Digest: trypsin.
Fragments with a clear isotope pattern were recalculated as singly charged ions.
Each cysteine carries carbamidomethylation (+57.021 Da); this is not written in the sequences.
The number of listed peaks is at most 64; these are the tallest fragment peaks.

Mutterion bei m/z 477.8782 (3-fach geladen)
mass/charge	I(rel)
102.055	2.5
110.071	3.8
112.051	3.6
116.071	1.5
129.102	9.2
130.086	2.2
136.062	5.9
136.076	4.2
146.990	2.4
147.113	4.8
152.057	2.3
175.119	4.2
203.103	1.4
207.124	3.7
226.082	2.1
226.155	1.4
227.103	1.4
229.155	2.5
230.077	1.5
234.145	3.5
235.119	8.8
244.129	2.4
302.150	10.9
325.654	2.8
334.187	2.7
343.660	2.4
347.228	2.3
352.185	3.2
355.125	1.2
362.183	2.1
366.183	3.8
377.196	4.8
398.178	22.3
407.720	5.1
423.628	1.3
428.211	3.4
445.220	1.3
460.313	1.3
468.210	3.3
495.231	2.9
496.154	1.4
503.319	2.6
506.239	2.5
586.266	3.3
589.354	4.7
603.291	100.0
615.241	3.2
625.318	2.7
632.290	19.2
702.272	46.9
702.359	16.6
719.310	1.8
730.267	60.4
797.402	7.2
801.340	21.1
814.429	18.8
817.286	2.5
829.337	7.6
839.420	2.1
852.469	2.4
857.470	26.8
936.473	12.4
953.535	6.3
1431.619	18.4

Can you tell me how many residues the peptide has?
A total of 12 residues.

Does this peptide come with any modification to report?
Yes, phosphorylation on S4.

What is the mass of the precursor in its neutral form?
The calculation (m/z − 1.00728) × 3 returns 1430.613 Da.

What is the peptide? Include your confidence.
DRGS(+79.97)PHVPEMAR, 99%

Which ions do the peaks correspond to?
102.055 -> imm(E), 110.071 -> imm(H), 175.119 -> y1, 207.124 -> PH-CO internal, 227.103 -> PE internal, 235.119 -> PH internal, 302.150 -> y5^2+, 334.187 -> PHV internal, 366.183 -> b7-H3PO4^2+, 377.196 -> y3, 398.178 -> b4-H3PO4, 445.220 -> precursor-H3PO4^3+, 495.231 -> b5-H3PO4, 496.154 -> b4, 506.239 -> y4, 586.266 -> y5-NH3, 603.291 -> y5, 632.290 -> b6-H3PO4, 702.272 -> a6, 702.359 -> y6, 730.267 -> b6, 801.340 -> a7, 829.337 -> b7, 839.420 -> y7, 936.473 -> y8, 1431.619 -> precursor

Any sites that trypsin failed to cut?
1, located after R2.

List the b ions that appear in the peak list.
b4, b6 and b7.